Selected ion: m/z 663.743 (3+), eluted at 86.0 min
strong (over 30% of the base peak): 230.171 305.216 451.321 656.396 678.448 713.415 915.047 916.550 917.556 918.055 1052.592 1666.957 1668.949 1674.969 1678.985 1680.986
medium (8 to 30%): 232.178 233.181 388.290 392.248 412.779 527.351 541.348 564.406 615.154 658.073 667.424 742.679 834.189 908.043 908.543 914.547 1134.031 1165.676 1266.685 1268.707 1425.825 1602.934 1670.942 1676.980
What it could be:
  (tmtpro)-SK(tmtpro)IGSTENLK(tmtpro), probability 99%
PTMs: a TMTpro tag on the N-terminus, a TMTpro tag on K2 and a TMTpro tag on K10; Chemical formula: C69[13C]21H156N16[15N]6O26; Calculated mass: 1988.2088 Da; Explained intensity: 39%; Backbone bonds with an ion: 7 of 9; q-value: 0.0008; Protein's organism: Mus musculus; Precursor neutral mass: 1988.207 Da
Fragment matches:
305.216 cleaved tag
392.248 b1
412.779 b2^2
451.321 y1
541.348 b5^2
564.406 y2
656.396 b7^2
658.073 precursor-NH3^3
678.448 y3
713.415 b8^2
908.543 y5
1052.592 y7
1165.676 y8
1425.825 b8

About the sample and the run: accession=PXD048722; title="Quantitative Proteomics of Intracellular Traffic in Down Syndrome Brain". Sample origin: Mus musculus. Sample conditions: strain: Ts65Dn x B6C3F1 offspring; material: cerebral cortex synaptic fraction; extract: Triton-insoluble synaptic fraction. The proteins had been digested by trypsin. The peptides were measured on Orbitrap Fusion.